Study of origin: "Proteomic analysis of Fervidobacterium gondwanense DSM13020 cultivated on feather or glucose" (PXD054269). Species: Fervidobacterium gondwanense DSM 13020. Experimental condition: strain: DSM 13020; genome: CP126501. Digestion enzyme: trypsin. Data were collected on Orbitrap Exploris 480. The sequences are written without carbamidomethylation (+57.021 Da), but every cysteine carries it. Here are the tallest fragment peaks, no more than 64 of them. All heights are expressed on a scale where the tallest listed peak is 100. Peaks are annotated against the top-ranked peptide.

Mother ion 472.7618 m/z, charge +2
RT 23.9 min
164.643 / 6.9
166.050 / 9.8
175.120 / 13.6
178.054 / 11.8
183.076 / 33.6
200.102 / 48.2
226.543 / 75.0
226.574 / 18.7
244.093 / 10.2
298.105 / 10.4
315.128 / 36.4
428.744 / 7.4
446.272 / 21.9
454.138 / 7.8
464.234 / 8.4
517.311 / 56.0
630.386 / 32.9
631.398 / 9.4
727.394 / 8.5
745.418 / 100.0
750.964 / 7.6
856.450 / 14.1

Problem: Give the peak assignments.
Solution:
  175.120 y1 +R
  446.272 y4 +TAV
  517.311 y5 +A
  630.386 y6 +I
  745.418 y7 +D
  200.102 b2 +AQ
  315.128 b3 +D
  856.450 y8-NH3
  183.076 b2-NH3
  298.105 b3-NH3
  244.093 internal QD

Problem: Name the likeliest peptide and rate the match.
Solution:
1. AQDIATAVR, firm, 99%

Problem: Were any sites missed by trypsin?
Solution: Zero missed sites.

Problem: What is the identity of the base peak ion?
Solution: Identity of m/z 745.418: y7 - the last 7 residues (DIATAVR), charge 1+.